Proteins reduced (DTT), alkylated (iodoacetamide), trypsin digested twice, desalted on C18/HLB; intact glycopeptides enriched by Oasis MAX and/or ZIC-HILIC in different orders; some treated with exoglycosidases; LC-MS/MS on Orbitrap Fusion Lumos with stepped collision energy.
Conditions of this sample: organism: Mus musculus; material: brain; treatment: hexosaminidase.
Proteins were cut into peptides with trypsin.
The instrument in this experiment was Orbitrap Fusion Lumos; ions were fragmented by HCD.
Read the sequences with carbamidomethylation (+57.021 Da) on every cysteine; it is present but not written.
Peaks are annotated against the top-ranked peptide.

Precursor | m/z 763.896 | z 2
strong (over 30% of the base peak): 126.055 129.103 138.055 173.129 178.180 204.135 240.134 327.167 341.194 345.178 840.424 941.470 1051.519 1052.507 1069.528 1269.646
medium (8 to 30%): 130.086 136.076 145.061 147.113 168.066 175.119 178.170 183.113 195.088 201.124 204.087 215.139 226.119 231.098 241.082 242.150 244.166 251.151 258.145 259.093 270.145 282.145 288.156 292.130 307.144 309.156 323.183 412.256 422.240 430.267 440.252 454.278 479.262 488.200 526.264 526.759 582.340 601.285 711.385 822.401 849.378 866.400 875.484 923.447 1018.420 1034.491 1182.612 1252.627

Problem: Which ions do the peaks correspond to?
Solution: y1-H2O 129.103; y1-NH3 130.086; b2 145.061; y1 147.113; SI-CO internal 173.129; SI-H2O internal 183.113; HG internal 195.088; SI internal 201.124; y2 204.135; TE internal 231.098; b3-H2O 240.134; EE-H2O internal 241.082; IQ internal 242.150; IH internal 251.151; b3 258.145; EE internal 259.093; SIS-H2O internal 270.145; SIS internal 288.156; y3-H2O 323.183; b4-H2O 327.167; y3 341.194; b4 345.178; b5-H2O 440.252; y4 454.278; QTEE internal 488.200; y9-H2O++ 526.264; y9-NH3++ 526.759; y5 582.340; y6 711.385; y7 840.424; y8 941.470; y9-H2O 1051.519; y9-NH3 1052.507; y9 1069.528; y10 1182.612; y11-NH3 1252.627; y11 1269.646

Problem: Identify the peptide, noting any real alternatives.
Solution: GSISIQTEEQIHGK
Confidence: 99%

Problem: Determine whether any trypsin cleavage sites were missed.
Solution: No.

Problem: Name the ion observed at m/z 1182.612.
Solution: The peak at m/z 1182.612 comes from y10, that is, the last 10 residues (IQTEEQIHGK), charge 1+.

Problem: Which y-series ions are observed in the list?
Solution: y1, y2, y3, y4, y5, y6, y7, y8, y9, y10 and y11.